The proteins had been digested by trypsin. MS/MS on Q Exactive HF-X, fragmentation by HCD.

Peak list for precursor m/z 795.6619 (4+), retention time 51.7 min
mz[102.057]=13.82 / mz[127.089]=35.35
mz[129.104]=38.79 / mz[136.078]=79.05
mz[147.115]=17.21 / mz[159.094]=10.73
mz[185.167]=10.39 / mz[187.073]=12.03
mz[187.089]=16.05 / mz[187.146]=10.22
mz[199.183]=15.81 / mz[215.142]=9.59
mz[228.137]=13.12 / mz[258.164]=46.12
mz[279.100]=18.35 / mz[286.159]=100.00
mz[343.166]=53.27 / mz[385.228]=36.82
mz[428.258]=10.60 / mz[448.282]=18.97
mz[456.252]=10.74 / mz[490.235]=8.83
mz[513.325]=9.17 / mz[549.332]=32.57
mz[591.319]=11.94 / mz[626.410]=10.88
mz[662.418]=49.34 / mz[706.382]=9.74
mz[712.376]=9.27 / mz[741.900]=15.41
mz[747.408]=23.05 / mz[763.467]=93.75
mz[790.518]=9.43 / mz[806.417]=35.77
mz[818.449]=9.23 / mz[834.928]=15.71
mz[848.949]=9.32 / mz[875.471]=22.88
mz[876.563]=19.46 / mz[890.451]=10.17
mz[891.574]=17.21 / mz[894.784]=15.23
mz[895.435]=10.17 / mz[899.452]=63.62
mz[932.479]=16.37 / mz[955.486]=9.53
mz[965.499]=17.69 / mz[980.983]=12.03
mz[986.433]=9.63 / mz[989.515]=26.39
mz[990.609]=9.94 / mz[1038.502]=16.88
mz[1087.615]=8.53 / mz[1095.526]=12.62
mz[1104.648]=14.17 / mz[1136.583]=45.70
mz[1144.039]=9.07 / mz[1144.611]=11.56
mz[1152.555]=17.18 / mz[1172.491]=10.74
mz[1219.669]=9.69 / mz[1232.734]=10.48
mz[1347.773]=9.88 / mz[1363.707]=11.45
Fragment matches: y1+ = 147.115, y4+ = 448.282, y5+ = 549.332, y6+ = 662.418, y7+ = 763.467, y11+ = 1104.648, y12+ = 1219.669, b4+ = 513.325, b5+ = 626.410, b12++ = 706.382, b13++ = 741.900, b14++ = 806.417, b15++ = 834.928, b16++ = 899.452, b17++ = 980.983, b18++ = 1038.502, b20++ = 1095.526, b21++ = 1152.555, y1-H2O+ = 129.104, y11-NH3+ = 1087.615, b16-H2O++ = 890.451, b21-NH3++ = 1144.039, internal-DA = 187.073, internal-LT-CO = 187.146, internal-LT = 215.142, internal-VW-CO = 258.164, internal-YD = 279.100, internal-VW = 286.159, internal-VWV = 385.228, imm. E = 102.057, imm. Y = 136.078, imm. W = 159.094
Candidates:
1. KVWVIGVDRDQDAEGEYDGGNLTLTSTLK (confident)
Modified residues: none; Intensity explained: 62%; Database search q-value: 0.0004; From protein: BMP family protein (RAK27_06530, A0AAW9JUP6); Residues: 256-284; Organism: Carnobacterium maltaromaticum
Probably mixed in: INDIFNGAGVTDSIR, 2+, precursor 796.42. Ions: b2+ = 228.137, b3+ = 343.166, b4+ = 456.252, y5+ = 591.319, y7+ = 747.408, y8+ = 818.449, y9+ = 875.471, y10+ = 989.515, y11+ = 1136.583